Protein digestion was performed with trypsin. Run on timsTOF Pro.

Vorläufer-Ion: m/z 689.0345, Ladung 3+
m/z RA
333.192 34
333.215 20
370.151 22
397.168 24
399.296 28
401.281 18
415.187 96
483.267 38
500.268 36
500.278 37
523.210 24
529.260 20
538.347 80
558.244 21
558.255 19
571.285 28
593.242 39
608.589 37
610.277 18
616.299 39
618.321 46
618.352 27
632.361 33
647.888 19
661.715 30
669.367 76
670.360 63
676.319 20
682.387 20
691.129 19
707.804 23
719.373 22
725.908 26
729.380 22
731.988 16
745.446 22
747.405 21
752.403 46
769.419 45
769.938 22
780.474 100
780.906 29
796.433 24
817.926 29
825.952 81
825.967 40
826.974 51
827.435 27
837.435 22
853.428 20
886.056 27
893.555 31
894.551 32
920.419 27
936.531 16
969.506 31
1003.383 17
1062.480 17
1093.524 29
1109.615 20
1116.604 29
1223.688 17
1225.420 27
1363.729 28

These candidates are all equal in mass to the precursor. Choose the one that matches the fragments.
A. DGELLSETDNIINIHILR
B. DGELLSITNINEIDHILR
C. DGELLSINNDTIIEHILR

Best fit: C
b and y ion matches: 6 for A, 7 for B and 11 for C.

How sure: very strong
Interpreted peaks:
780.47: y6
415.19: b4
538.35: y4
669.37: y11^2+
769.42: y13^2+
825.97: y14^2+
894.55: y7 13C
893.56: y7
725.91: y12^2+
397.17: b4-18
1109.62: y9
401.28: y3
1223.69: y10